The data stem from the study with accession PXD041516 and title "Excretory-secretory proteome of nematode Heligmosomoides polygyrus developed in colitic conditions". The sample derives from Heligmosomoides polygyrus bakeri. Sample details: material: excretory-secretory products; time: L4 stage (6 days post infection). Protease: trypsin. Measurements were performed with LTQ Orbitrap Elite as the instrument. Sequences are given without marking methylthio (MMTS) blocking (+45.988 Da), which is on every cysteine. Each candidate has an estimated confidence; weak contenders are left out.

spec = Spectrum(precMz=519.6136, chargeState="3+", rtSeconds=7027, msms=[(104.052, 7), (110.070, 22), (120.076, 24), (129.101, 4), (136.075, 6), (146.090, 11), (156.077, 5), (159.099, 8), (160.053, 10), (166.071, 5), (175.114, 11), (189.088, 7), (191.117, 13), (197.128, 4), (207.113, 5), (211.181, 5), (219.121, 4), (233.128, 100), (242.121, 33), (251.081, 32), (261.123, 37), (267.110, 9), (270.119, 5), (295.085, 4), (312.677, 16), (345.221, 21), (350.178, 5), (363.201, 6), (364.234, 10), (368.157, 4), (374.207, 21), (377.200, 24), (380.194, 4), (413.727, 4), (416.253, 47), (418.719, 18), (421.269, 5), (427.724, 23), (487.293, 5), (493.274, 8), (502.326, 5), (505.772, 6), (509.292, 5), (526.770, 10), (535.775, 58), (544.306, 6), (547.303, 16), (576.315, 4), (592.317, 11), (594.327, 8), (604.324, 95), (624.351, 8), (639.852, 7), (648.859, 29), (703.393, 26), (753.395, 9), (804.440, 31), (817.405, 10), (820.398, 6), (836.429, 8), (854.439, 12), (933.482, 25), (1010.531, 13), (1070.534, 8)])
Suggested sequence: (+26)-SFLIHETVGMAGIR (60%)
Fragment ions: imm M (104.05), imm H (110.07), a(2) (233.13), b(2) (261.12), internal HE (267.11), b(5) 2+ (312.68), y(3) (345.22), internal LIH (364.23), internal HET (368.16), b(3) (374.21), b(6) 2+ (377.20), internal IHE (380.19), b(7)-H2O 2+ (418.72), b(7) 2+ (427.72), b(4) (487.29), internal LIHE (493.27), b(9) 2+ (505.77), y(10)-H2O 2+ (526.77), y(10) 2+ (535.78), y(5) (547.30), y(11) 2+ (592.32), y(6) (604.32), b(5) (624.35), y(12)-H2O 2+ (639.85), y(12) 2+ (648.86), y(7) (703.39), b(6) (753.40), y(8) (804.44), b(7)-H2O (836.43), b(7) (854.44), y(9) (933.48), b(9) (1010.53), y(10) (1070.53)